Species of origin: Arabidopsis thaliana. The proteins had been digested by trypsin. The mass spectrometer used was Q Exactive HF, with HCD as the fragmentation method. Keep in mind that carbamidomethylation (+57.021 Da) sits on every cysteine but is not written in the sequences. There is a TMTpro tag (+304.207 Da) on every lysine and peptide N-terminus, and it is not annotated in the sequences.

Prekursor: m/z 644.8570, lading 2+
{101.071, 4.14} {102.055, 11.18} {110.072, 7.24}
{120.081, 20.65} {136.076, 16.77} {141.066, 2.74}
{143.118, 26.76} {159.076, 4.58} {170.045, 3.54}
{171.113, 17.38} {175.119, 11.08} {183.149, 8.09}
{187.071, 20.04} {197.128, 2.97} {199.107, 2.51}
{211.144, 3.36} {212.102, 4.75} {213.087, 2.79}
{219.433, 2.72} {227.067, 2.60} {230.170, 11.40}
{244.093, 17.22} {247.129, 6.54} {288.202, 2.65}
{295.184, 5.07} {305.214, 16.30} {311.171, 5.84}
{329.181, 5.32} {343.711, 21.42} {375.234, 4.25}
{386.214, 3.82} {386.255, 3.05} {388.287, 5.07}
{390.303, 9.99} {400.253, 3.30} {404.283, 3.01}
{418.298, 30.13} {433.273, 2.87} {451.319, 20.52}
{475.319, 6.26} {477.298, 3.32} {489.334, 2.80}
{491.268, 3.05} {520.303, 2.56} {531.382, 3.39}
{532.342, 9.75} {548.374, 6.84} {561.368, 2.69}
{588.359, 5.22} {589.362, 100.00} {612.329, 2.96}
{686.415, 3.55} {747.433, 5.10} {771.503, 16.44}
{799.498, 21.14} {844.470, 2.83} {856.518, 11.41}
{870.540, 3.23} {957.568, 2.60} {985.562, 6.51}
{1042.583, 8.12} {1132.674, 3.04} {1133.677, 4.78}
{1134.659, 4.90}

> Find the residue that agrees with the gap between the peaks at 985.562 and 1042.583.
Here the gap is 57.021, a match for glycine (G) with its residue mass of 57.021.

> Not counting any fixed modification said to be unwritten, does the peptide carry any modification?
No reportable modification.

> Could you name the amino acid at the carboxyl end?
D = aspartate.

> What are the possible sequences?
IGGGPLGEGLD, confident, 99%

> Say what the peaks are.
ion	m/z
imm E	102.055
internal GGP	212.102
internal GEG	244.093
y2	247.129
intact tag	305.214
a1	390.303
b1	418.298
b2	475.319
b3	532.342
a4	561.368
b4	589.362
b5	686.415
a6	771.503
b6	799.498
b7	856.518
a8	957.568
b8	985.562
b9	1042.583

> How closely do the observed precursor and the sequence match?
Computed m/z 644.8570, giving -0.1 ppm error.

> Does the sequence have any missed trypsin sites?
Missed sites: 0.

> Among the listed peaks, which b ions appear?
b1, b2, b3, b4, b5, b6, b7, b8 and b9.